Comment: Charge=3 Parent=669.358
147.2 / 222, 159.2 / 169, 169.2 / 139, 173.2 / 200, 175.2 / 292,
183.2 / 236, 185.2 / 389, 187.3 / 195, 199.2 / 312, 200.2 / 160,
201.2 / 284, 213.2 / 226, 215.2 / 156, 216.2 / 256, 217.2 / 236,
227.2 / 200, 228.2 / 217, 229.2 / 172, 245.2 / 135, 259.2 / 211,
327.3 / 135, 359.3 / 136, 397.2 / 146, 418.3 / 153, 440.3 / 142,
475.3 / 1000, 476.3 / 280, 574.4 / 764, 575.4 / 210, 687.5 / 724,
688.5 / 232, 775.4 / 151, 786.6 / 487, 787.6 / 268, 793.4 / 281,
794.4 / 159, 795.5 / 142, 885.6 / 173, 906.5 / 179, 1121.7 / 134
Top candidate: TSGLTM[Oxidation]DAISQVVLVGAATR, near certain
Modified residues: oxidation on M6
Backbone bonds with an ion: 10 of 19
Organism: Apis mellifera
Neutral mass: 2005.052 Da
Assigned peaks: y1 = 175.2, b3-H2O = 228.2, y2-NH3 = 259.2, b4 = 359.3, b8²⁺ = 397.2, y4 = 418.3, y5 = 475.3, y5 13C = 476.3, y6 = 574.4, y6 13C = 575.4, y7 = 687.5, y7 13C = 688.5, b8-H2O = 775.4, y8 = 786.6, y8 13C = 787.6, b8 = 793.4, b8 13C = 794.4, y9 = 885.6, b9 = 906.5, b11 = 1121.7

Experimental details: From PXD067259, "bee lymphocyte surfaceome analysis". The sample was prepared from Apis mellifera. The sample: material: hemocytes; extract: cell-surface tryptic shaving peptides. Protein cleavage by trypsin. Acquisition: HCD on Orbitrap Exploris 240. Fragment m/z values are accurate only to about 0.5.